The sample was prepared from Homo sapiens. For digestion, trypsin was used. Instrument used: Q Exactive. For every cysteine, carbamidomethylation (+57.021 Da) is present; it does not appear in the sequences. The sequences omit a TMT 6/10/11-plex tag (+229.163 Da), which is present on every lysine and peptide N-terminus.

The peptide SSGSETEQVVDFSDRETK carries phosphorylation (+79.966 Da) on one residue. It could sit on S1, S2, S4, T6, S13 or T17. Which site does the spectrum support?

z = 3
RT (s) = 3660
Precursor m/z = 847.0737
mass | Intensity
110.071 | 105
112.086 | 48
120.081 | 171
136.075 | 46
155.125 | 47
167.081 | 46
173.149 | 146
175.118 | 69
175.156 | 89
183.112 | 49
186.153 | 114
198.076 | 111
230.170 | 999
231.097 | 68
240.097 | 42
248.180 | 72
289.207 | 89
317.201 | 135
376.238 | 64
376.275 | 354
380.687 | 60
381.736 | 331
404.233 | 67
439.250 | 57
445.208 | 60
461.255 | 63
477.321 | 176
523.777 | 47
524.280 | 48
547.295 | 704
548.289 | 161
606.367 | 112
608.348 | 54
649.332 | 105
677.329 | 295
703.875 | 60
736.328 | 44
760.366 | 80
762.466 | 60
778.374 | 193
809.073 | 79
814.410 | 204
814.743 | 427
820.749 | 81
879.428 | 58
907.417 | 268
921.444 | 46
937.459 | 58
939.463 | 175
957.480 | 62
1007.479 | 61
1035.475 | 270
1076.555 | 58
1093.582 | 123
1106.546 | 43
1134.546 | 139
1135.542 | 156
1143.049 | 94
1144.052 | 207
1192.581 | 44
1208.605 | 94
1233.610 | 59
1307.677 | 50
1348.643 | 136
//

The modification lies on S13, hence SSGSETEQVVDFS[+79.9663]DRETK. Fits S13, not T17: y4++ at 381.736, y2 at 477.321 and y3 at 606.367. Ion evidence (b6 at 778.374, b7 at 907.417 and b8 at 1035.475) fits S13, not T6. On the basis of b5 at 677.329, b7 at 907.417 and b8 at 1035.475, the site that fits is S13, not S4.

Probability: 99%
Explained peaks:
112.09,Imm-R-NH3
120.08,Imm-F
230.17,whole tag
231.10,ET internal
289.21,a1
317.20,b1
376.24,a2
376.28,y1
381.74,y4++
404.23,b2
439.25,y5++
461.26,b3
477.32,y2
547.30,y7-H3PO4++
548.29,b4
606.37,y3
649.33,a5
677.33,b5
703.88,y10-H3PO4++
760.37,b6-H2O
762.47,y4
778.37,b6
814.41,precursor-H3PO4+++
814.74,precursor-H3PO4+++ isotope
879.43,a7
907.42,b7
1007.48,a8
1035.48,b8
1093.58,y7-H3PO4
1106.55,a9
1134.55,b9
1135.54,b9 isotope
1208.61,y8-H3PO4
1233.61,b10
1307.68,y9-H3PO4
1348.64,b11